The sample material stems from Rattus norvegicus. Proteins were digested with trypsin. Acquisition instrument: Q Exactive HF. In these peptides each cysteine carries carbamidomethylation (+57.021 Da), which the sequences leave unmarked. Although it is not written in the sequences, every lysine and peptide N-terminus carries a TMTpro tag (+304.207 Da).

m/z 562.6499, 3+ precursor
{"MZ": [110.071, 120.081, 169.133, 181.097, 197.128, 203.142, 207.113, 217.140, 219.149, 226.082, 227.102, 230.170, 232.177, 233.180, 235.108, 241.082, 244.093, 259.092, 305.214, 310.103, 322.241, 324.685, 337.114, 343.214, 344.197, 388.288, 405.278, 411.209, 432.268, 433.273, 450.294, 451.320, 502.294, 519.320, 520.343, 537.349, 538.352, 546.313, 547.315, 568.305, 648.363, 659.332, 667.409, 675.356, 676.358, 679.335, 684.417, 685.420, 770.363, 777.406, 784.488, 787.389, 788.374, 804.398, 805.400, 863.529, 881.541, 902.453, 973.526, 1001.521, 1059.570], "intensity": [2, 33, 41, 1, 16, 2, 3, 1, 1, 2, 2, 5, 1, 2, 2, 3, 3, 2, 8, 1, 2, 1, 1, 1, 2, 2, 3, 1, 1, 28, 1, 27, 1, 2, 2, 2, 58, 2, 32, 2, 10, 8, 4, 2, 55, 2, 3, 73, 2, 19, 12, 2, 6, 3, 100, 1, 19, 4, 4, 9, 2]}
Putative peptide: QNEEPVFSK
Reliability: confident, 99%
Modifications: only the fixed ones | Molecular formula: C63[13C]14H122N14[15N]4O23 | Calculated monoisotopic mass: 1684.9281 Da | Bond coverage: 8 of 8 | Protein match: A-type potassium channel modulatory protein DPP6 (Dpp6, P46101) | Species: Rattus norvegicus | Precursor neutral mass: 1684.928 Da
Interpreted peaks:
imm. F	120.081
PV-CO internal	169.133
PV internal	197.128
FS-CO internal	207.113
NE-H2O internal	226.082
EP internal	227.102
FS internal	235.108
EE-H2O internal	241.082
NE internal	244.093
EE internal	259.092
tag ion	305.214
y3++	343.214
PVF internal	344.197
a1+	405.278
y5-H2O++	432.268
b1+	433.273
y1+	451.320
a2+	519.320
y2-H2O+	520.343
y2+	538.352
b2+	547.315
a3+	648.363
b3-NH3+	659.332
y3-H2O+	667.409
b3+	676.358
y3+	685.420
a4+	777.406
y4+	784.488
b4-H2O+	787.389
b4-NH3+	788.374
b4+	805.400
y5-H2O+	863.529
y5+	881.541
b5+	902.453
a6+	973.526
b6+	1001.521